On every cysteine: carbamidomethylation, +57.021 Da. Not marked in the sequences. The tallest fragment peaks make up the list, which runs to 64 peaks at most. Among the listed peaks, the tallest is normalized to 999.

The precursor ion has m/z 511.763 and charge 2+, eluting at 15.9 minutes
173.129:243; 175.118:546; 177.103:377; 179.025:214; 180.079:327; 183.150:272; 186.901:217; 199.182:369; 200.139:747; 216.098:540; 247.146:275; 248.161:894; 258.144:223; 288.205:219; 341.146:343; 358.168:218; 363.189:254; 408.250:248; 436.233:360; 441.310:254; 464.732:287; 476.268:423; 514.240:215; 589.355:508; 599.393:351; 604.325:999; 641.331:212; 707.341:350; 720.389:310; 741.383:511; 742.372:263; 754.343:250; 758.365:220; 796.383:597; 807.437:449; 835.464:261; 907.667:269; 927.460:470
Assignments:
* 216.098 = b2
* 248.161 = y2
* 363.189 = y3
* 476.268 = y4
* 589.355 = y5
* 720.389 = y6
* 807.437 = y7
Interpretation: TNSMLLDTK (0.99)
PTMs: none
Molecular formula: C42H75N11O16S
Monoisotopic mass: 1021.5114 Da
Bonds covered: 6 of 8
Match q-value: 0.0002
From protein: Tektin (TEKT2, M3YTQ3)
Residues: 382-390
Residues the ladder does not order: T1-N2, T8-K9

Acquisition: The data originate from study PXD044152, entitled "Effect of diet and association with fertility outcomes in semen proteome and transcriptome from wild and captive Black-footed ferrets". The sample was prepared from Mustela nigripes. Proteins were cut into peptides with trypsin.